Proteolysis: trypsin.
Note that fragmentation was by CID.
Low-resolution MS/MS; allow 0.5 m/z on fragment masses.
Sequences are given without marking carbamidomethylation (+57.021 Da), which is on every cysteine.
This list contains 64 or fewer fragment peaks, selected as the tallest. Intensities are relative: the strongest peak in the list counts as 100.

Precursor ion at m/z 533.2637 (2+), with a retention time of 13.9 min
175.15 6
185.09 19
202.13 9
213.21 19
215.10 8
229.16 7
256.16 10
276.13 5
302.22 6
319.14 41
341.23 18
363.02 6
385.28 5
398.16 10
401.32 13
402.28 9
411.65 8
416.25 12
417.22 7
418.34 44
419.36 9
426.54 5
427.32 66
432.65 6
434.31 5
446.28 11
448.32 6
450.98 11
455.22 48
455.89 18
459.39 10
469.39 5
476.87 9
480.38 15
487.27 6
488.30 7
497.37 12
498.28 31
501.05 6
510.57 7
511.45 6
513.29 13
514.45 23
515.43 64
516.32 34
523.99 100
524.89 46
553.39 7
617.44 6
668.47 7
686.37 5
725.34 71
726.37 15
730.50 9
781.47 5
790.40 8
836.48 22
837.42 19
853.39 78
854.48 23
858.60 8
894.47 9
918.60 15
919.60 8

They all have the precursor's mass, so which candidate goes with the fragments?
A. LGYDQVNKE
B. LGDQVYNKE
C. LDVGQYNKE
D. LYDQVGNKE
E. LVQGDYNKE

LVQGDYNKE (E). Matching b and y ions: 7 for A, 8 for B, 12 for C, 5 for D and 15 for E.

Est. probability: 0.99
Identified fragments: 523.99 precursor-H2O++, 853.39 y(7), 725.34 y(6), 427.32 y(7)++, 854.48 y(7) 13C, 185.09 a(2), 213.21 b(2), 341.23 b(3), 726.37 y(6) 13C, 918.60 b(8), 513.29 b(5), 398.16 b(4), 476.87 y(8)++, 790.40 b(7), 919.60 b(8) 13C, 553.39 y(4), 276.13 y(2)